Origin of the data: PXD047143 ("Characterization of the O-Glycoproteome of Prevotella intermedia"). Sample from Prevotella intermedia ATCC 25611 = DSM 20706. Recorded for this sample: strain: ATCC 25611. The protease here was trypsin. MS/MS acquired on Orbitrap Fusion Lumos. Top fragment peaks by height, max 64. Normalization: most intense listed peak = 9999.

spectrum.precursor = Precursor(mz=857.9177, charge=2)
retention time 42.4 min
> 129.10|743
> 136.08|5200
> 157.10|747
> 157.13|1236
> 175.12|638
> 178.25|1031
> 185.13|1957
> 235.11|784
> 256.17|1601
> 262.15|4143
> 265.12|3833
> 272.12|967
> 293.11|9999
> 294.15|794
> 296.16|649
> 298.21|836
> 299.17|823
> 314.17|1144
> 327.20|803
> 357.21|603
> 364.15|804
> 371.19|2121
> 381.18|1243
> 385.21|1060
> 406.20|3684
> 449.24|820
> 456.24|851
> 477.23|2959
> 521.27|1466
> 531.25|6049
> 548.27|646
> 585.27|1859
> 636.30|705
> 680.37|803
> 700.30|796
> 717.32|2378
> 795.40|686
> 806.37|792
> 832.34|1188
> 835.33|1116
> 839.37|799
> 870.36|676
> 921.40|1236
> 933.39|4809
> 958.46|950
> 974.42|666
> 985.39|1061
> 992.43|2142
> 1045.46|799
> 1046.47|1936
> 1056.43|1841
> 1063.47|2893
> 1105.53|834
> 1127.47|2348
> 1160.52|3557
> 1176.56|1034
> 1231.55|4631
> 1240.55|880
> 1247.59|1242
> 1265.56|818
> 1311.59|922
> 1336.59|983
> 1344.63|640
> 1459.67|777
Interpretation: VGVN(deam)IANITDADGPDSR (secure, 99%)
Chemical formula: C70H115N21O29; Mass error: +2.3 ppm; Intensity explained: 36%; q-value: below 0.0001; From protein: Outer membrane protein beta-barrel domain-containing protein (CTM62_11425, A0A2D3L9X3); Taxon: Prevotella intermedia; Observed mass: 1713.821 Da
Ions assigned: 129.10: a2, 157.10: b2, 175.12: y1, 256.17: b3, 262.15: y2, 272.12: int. GVN(deam), 299.17: int. IAN, 371.19: b4, 385.21: int. GVN(deam)I, 531.25: y5, 717.32: y7, 832.34: y8, 933.39: y9, 1046.47: y10, 1160.52: y11, 1231.55: y12, 1344.63: y13, 1459.67: y14